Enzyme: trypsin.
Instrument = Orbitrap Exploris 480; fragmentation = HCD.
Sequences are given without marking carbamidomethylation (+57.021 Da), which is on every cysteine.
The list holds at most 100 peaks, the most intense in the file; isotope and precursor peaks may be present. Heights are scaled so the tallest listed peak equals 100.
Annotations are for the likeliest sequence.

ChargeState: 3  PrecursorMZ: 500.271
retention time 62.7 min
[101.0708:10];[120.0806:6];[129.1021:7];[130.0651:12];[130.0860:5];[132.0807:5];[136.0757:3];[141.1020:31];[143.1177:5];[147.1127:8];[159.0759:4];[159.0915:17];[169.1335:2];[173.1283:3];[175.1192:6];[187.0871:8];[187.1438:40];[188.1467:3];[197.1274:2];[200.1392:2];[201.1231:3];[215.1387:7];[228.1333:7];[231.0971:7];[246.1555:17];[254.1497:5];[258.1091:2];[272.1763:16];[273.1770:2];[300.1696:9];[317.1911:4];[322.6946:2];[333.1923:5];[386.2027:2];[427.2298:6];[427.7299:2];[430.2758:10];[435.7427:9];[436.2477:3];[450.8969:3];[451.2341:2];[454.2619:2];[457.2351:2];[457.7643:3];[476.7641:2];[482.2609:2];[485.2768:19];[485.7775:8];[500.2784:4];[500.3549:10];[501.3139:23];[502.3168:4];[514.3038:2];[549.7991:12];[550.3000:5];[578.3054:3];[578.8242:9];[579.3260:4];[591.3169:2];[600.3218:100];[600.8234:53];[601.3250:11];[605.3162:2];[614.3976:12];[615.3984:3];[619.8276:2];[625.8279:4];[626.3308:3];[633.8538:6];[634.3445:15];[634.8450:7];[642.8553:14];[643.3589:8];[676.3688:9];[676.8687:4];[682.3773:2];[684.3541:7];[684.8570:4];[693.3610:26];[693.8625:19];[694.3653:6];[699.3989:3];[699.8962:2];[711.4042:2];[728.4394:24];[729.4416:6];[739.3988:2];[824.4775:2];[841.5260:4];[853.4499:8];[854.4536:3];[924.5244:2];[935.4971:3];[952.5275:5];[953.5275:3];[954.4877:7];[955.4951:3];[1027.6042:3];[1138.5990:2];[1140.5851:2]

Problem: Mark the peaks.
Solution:
* 175.1192 = y1 +R
* 246.1555 = y2 +A
* 322.6946 = y5(2+) +RLE
* 435.7427 = y7(2+) +PE
* 485.2768 = y8(2+) +V
* 549.7991 = y9(2+) +E
* 600.3218 = y10(2+) +T
* 693.3610 = y11(2+) +W
* 300.1696 = b2 +LW
* 853.4499 = y7-17
* 427.2298 = y7-17(2+)
* 952.5275 = y8-17
* 476.7641 = y8-17(2+)
* 591.3169 = y10-18(2+)
* 684.3541 = y11-18(2+)
* 272.1763 = a2
* 169.1335 = internal VP-28
* 197.1274 = internal VP
* 231.0971 = internal TE
* 159.0915 = imm(W)
* 273.1770 = a2 iso1
* 427.7299 = y7-17(2+) iso1
* 436.2477 = y7(2+) iso1
* 485.7775 = y8(2+) iso1
* 550.3000 = y9(2+) iso1
* 600.8234 = y10(2+) iso1
* 601.3250 = y10(2+) iso2
* 684.8570 = y11-18(2+) iso1
* 693.8625 = y11(2+) iso1
* 694.3653 = y11(2+) iso2
* 854.4536 = y7-17 iso1
* 953.5275 = y8-17 iso1

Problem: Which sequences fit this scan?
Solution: {"LWTEVPERLEAR": "very high, 99%"}
Likely co-fragmented peptide: ASINLALAAR (2+, m/z 500.30): b2 159.0759, y3 317.1911, b4 386.2027, y4 430.2758, y5 501.3139, y6 614.3976, y7 728.4394, y8 841.5260